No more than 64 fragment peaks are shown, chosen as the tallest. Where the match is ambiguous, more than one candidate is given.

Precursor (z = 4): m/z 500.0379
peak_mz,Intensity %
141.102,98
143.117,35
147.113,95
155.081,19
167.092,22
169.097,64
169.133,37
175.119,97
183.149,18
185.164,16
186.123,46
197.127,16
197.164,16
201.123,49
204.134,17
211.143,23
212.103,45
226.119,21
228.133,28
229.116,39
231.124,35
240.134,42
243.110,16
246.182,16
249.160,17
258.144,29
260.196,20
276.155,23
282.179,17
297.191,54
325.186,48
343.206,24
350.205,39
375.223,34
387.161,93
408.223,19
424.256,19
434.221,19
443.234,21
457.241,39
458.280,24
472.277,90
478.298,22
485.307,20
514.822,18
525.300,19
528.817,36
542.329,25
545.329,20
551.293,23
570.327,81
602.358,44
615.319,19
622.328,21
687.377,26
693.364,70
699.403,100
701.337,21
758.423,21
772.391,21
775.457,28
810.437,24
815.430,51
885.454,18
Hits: {"[Carbamidomethyl]-KHQKPVPALNQPGGIVEK": "low", "K[Carbamidomethyl]HQKPVPALNQPGGIVEK": "very low", "KH[Carbamidomethyl]QKPVPALNQPGGIVEK": "very low"}
The fragments leave the site open.
Protein: Large ribosomal subunit protein uL24 (rplX, P60625) | Position in protein: 44-61 | Organism: Escherichia coli | Neutral mass: 1996.122 Da
Ion assignments (top candidate):
147.11	y1
276.16	y2
375.22	y3
545.33	y5
699.40	y7
350.21	y7(2+)
186.12	b1
775.46	b6
472.28	b8(2+)
528.82	b9(2+)
258.14	y2-H2O
810.44	y8-NH3
758.42	b6-NH3
212.10	int PGG
228.13	int GGI
282.18	int PAL
325.19	int PGGI
424.26	int PGGIV

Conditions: Organism(s): Escherichia coli. enzyme=trypsin. Spectra from Q Exactive, fragmentation method HCD.